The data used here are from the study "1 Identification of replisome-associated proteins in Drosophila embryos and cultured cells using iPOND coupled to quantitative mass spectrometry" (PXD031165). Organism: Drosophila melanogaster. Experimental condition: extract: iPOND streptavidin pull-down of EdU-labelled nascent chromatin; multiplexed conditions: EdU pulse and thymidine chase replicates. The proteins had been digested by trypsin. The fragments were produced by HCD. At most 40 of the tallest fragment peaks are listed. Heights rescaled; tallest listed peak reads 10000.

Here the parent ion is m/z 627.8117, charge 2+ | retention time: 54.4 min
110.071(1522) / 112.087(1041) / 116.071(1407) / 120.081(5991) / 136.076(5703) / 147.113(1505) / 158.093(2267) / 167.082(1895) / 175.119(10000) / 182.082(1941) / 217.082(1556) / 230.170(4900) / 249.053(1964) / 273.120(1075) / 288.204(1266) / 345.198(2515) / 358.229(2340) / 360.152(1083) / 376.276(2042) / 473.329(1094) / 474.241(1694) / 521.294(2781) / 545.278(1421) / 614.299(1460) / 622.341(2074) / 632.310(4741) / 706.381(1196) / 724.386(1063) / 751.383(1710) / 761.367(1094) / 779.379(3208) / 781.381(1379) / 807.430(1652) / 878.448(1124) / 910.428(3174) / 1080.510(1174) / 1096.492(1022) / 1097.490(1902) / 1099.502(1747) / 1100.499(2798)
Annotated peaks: 175.119 y1 +R | 781.381 y7 | 910.428 y8 +E | 345.198 b1 +(tmt)-D | 474.241 b2 +E | 545.278 b3 +A | 632.310 b4 +S | 779.379 b5 +F | 878.448 b6 +V | 1080.510 b8 +SD | 158.093 y1-NH3 | 273.120 y2-NH3 | 360.152 y3-NH3 | 614.299 b4-H2O | 761.367 b5-H2O | 751.383 a5 | 112.087 R-NH3 immonium | 120.081 F immonium | 230.170 whole tag
Sequences that fit:
#1 (tmt)-DEASFVSDR: near certain, 99%
Mods: a TMT 6/10/11-plex tag on the N-terminus | Theoretical neutral mass: 1253.6091 Da | Explained intensity: 56% | Neutral mass: 1253.609 Da | Residues whose order the peaks leave open: S7-D8